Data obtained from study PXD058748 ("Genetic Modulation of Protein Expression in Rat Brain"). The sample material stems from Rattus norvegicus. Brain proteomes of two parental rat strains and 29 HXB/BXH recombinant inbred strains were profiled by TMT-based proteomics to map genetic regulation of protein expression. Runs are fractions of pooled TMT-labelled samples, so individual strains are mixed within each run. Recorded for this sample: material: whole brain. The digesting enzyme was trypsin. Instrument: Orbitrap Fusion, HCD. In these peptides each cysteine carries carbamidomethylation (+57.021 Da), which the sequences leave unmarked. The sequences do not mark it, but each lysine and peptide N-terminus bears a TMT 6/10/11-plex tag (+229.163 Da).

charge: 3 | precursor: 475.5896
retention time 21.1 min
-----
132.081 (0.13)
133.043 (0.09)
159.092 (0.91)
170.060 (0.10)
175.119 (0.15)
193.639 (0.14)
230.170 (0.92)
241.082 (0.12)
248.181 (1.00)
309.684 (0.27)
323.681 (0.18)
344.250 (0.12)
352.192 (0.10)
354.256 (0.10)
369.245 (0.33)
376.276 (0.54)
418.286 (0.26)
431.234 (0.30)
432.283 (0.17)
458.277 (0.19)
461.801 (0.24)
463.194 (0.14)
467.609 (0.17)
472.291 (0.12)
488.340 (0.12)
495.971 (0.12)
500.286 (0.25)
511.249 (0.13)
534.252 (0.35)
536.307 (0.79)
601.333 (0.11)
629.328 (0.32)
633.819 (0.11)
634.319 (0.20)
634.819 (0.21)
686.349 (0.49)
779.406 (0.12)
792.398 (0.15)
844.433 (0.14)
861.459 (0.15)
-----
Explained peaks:
  376.276 y1 +K
  536.307 y2 +C
  779.406 y4 +GW
  193.639 b1(2+) +R
  323.681 b3(2+) +ME
  352.192 b4(2+) +G
  511.249 y6-18(2+)
  500.286 b2-17
  629.328 b3-17
  686.349 b4-17
  133.043 imm C(cam)
  159.092 imm W
  230.170 cleaved tag
Candidate: RMEGWCK
Est. probability: 99%
Modifications: only the fixed ones
Elemental formula: C56[13C]8H103N15[15N]2O15S2
Monoisotopic mass: 1423.7470 Da
Backbone bonds with an ion: 5 of 6
Measured neutral mass: 1423.747 Da
Residues whose order the peaks leave open: M2-E3